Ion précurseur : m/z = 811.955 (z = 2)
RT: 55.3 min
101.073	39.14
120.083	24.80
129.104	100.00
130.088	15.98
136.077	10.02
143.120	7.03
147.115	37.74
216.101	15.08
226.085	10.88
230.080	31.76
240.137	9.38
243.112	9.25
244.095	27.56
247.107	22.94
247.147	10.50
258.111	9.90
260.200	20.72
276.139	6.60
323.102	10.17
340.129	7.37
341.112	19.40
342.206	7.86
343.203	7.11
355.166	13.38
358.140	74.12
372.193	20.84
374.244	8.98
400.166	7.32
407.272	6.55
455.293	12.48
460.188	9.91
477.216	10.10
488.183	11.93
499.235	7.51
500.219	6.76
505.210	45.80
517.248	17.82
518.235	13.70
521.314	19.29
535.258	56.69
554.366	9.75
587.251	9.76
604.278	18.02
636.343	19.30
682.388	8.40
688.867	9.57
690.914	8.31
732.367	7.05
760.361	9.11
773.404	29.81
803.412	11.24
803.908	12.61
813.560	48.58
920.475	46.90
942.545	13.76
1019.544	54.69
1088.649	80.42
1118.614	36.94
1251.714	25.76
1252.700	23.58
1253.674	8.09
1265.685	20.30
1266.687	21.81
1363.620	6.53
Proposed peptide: NEKYPELTQLFLK
How sure: 99%
Lower-ranked matches: none close
PTMs: none
Formula: C76H119N17O22
Calculated monoisotopic mass: 1621.8716 Da
Share of listed intensity explained: 41%
Cleavages seen: 6 of 12
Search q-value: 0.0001
Observed mass: 1621.895 Da
Stretches of unproven order: N1-E2, P5-L10
Interpreted peaks:
ion	m/z
immonium Q	101.073
immonium F	120.083
y1-H2O	129.104
y1-NH3	130.088
immonium Y	136.077
y1	147.115
a2	216.101
b2-H2O	226.085
b2	244.095
y2	260.200
int. LTQ	343.203
b3-NH3	355.166
b3	372.193
y3	407.272
b4-H2O	517.248
b4-NH3	518.235
b4	535.258
int. PELTQL	682.388
y9	1088.649
y10	1251.714

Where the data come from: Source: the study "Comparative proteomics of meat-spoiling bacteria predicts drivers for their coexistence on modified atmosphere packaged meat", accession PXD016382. The sample: material: bacterial cells; medium: meat simulation medium; time: exponential growth phase. Peptides were generated by digestion with trypsin. Fragmentation: HCD; instrument: Q Exactive HF-X.